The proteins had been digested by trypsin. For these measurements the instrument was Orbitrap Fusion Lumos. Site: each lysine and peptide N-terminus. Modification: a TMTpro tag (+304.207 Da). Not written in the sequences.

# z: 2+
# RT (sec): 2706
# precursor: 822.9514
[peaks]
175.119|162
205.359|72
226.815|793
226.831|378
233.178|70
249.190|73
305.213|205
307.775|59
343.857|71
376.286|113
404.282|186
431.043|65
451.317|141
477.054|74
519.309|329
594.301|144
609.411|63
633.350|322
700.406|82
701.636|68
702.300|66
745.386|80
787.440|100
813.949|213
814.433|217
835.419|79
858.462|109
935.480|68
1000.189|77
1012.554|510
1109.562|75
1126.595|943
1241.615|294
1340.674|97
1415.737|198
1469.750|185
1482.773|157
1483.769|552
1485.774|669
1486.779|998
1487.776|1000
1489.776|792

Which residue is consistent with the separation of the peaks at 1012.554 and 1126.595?
gap=114.041; residue=asparagine (N); residue mass=114.043

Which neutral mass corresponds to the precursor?
The neutral mass is 1643.888 Da, from (m/z − 1.00728) × 2.

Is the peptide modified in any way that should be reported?
No, none to report.

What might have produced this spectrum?
VDNPQSNQVALR, 0.99

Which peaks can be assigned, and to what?
175.12: y1+ +R, 700.41: y6+, 787.44: y7+ +S, 1012.55: y9+ +PQ, 1126.60: y10+ +N, 1241.62: y11+ +D, 404.28: b1+ +V, 519.31: b2+ +D, 633.35: b3+ +N, 858.46: b5+ +PQ, 1109.56: y10-NH3+, 1340.67: b10-NH3+, 376.29: a1+, 813.95: prec-H2O++, 814.43: prec-NH3++, 305.21: cleaved tag

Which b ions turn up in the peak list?
b1, b2, b3 and b5.

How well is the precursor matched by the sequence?
The calculated m/z comes out at 822.9531, for an error of -2.0 ppm.